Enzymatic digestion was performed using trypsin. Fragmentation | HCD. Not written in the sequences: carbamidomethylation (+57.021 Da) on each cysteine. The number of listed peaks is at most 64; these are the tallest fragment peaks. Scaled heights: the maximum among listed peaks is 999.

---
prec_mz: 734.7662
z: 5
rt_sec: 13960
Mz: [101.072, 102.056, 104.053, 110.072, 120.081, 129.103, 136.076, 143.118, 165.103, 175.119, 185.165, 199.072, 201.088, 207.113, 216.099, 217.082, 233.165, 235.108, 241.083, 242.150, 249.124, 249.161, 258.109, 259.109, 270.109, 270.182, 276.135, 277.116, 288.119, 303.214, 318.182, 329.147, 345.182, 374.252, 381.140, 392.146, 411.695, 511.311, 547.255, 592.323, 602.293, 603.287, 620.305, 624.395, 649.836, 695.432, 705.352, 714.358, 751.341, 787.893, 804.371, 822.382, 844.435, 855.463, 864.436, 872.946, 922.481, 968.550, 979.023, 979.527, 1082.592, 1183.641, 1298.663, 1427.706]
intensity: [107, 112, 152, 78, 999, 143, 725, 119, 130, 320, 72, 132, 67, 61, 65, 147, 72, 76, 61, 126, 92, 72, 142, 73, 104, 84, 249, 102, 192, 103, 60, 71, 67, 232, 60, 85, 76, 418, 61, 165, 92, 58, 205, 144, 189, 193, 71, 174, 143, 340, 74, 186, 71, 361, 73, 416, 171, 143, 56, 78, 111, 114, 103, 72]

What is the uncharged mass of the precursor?
Neutral mass = 5 × (m/z − 1.00728) = 3668.795 Da.

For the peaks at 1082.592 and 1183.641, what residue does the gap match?
The interval measures 101.049 and matches threonine (T), residue mass 101.048.

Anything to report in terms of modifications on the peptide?
No, none to report.

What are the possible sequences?
1. FQSSAVMALQEASEAYLVGLFEDTNLCAIHAKR - near certain

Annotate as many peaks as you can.
101.072 is imm(Q) | 102.056 is imm(E) | 104.053 is imm(M) | 110.072 is imm(H) | 120.081 is imm(F) | 136.076 is imm(Y) | 175.119 is y1 | 199.072 is internal SE-H2O | 201.088 is internal EA | 207.113 is internal AY-CO | 216.099 is internal QS | 217.082 is internal SE | 235.108 is internal AY | 242.150 is internal LQ | 258.109 is internal QE | 259.109 is b2-NH3 | 270.109 is internal EAS-H2O | 270.182 is internal LVG | 276.135 is b2 | 288.119 is internal EAS | 303.214 is y2 | 318.182 is internal GLF | 329.147 is internal QEA | 374.252 is y3 | 392.146 is internal FED | 511.311 is y4 | 592.323 is y10^2+ | 602.293 is b6-H2O | 620.305 is b6 | 624.395 is y5 | 649.836 is y11^2+ | 695.432 is y6 | 705.352 is y12-H2O^2+ | 714.358 is y12^2+ | 751.341 is b7 | 787.893 is y13^2+ | 804.371 is b8-H2O | 822.382 is b8 | 844.435 is y14^2+ | 855.463 is y7 | 864.436 is y15-NH3^2+ | 872.946 is y15^2+ | 922.481 is y16^2+ | 968.550 is y8 | 979.023 is y17^2+ | 979.527 is y17^2+ M+1 | 1082.592 is y9 | 1183.641 is y10 | 1298.663 is y11 | 1427.706 is y12

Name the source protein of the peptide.
Histone H3.2 (H3C15, Q71DI3), residues 85 to 117.

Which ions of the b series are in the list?
b2, b6, b7 and b8.